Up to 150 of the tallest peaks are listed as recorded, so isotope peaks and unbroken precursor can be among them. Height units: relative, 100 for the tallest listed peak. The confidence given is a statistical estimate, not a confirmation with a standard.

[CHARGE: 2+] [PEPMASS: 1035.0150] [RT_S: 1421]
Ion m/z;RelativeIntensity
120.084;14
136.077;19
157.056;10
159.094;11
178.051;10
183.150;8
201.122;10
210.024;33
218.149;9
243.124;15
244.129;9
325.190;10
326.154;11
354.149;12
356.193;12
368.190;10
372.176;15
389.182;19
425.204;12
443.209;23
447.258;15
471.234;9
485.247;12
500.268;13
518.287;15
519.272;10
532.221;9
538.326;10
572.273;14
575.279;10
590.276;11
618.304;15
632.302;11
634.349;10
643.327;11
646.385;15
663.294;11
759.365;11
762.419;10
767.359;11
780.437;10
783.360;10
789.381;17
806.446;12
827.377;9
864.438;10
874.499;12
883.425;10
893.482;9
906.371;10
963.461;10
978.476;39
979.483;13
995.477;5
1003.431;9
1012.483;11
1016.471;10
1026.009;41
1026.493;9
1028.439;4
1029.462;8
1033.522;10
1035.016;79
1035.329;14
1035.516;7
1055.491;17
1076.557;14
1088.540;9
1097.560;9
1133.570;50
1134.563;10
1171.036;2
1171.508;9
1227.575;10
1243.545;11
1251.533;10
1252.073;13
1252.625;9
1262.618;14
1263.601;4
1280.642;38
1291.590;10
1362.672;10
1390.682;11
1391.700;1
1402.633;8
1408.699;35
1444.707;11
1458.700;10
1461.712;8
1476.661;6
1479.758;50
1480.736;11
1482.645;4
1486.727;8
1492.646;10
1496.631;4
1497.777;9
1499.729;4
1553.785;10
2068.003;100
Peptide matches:
1. ELEAFAQFGSDLDKATQAK	firm, 99%
Mods: none
Chemical formula: C91H141N23O32
Calculated monoisotopic mass: 2068.0113 Da
Error: +2.0 ppm
Intensity explained: 40%
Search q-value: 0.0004
Observed mass: 2068.015 Da
Assignments: 1035.016 = prec++; 1479.758 = y14; 1133.570 = y11; 1026.009 = prec-H2O++; 1280.642 = y12; 1408.699 = y13; 443.209 = b4; 789.381 = b7; 372.176 = b3; 447.258 = y4; 518.287 = y5; 646.385 = y6; 120.084 = immonium F; 572.273 = b5-H2O; 1076.557 = y10; 1262.618 = y12-H2O; 425.204 = b4-H2O; 874.499 = y8; 1390.682 = y13-H2O; 590.276 = b5; 767.359 = b14-H2O++; 632.302 = y12-NH3++; 1291.590 = b12-NH3; 201.122 = y2-NH3; 218.149 = y2; 1026.493 = prec-NH3++; 1461.712 = y14-H2O; 1035.516 = prec++ iso1; 1263.601 = y12-NH3

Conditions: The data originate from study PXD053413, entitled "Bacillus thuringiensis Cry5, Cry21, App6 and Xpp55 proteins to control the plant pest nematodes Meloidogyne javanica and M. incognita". Sample origin: Bacillus thuringiensis. The study tested the toxicity of Bacillus thuringiensis crystal proteins (Cry5, Cry21, App6, Xpp55) against the root-knot nematodes Meloidogyne javanica and M. incognita, in vitro and in planta with wild Bt strains. A single proteomic run was acquired, probably to identify the crystal proteins of a Bt strain. The enzyme used for digestion was trypsin. Spectra were acquired on TripleTOF 6600.